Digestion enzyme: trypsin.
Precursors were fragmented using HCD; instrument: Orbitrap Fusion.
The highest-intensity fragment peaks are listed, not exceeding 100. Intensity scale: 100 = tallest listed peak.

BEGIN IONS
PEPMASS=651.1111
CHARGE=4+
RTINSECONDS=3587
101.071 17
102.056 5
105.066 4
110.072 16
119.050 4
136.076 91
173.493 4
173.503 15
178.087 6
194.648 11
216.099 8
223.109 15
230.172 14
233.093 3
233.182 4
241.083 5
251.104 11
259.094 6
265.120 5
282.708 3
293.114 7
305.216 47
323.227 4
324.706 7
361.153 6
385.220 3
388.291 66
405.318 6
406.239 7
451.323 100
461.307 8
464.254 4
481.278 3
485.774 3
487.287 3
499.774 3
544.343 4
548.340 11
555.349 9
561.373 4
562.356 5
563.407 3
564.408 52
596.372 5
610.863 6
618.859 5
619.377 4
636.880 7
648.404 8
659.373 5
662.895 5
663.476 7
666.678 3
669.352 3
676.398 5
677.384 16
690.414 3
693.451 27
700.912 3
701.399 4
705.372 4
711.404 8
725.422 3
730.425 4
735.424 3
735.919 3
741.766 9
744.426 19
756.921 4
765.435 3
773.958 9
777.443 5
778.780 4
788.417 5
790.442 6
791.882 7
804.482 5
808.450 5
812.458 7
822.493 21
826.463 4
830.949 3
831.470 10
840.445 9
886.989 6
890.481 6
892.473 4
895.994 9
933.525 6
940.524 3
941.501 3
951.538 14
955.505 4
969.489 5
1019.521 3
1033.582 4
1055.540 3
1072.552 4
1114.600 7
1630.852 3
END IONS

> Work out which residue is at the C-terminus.
Lysine [K].

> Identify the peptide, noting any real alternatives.
YSQK[+304.2071]EDK[+304.2071]YEEEIK[+304.2071] (99%)

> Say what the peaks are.
101.071 -> Imm-Q, 102.056 -> Imm-E, 136.076 -> Imm-Y, 216.099 -> int SQ, 223.109 -> a2+, 233.093 -> b2-H2O+, 241.083 -> int EE-H2O, 251.104 -> b2+, 259.094 -> int EE, 265.120 -> int YE-CO, 282.708 -> y2++, 293.114 -> int YE, 305.216 -> cleaved tag, 361.153 -> b3-H2O+, 406.239 -> b4++, 451.323 -> y1+, 544.343 -> int K[+304.2071]E-H2O, 548.340 -> int DK[+304.2071], 561.373 -> int QK[+304.2071], 562.356 -> int K[+304.2071]E, 564.408 -> y2+, 596.372 -> int K[+304.2071]Y, 648.404 -> int SQK[+304.2071], 659.373 -> int K[+304.2071]ED-H2O, 677.384 -> int K[+304.2071]ED, 690.414 -> int QK[+304.2071]E, 693.451 -> y3+, 711.404 -> int DK[+304.2071]Y, 725.422 -> int K[+304.2071]YE, 735.424 -> b7-H2O++, 735.919 -> b7-NH3++, 741.766 -> y10+++, 744.426 -> b7++, 773.958 -> y7++, 777.443 -> int SQK[+304.2071]E, 804.482 -> y4-H2O+, 822.493 -> y4+, 831.470 -> y8++, 840.445 -> int EDK[+304.2071]Y, 886.989 -> y9-H2O++, 890.481 -> b9++, 895.994 -> y9++, 933.525 -> y5-H2O+, 951.538 -> y5+, 1019.521 -> b11++, 1055.540 -> b6+, 1114.600 -> y6+

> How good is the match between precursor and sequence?
The m/z should be 651.1112 in theory, so the error is -0.1 ppm.

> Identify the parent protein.
Tropomyosin alpha-3 chain (Tpm3, P21107), residues 215 to 227 (other genes whose proteins hold it: 2).

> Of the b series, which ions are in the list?
b2, b4, b6, b7, b9 and b11.

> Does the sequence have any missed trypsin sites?
Uncut after K4 and K7; total 2.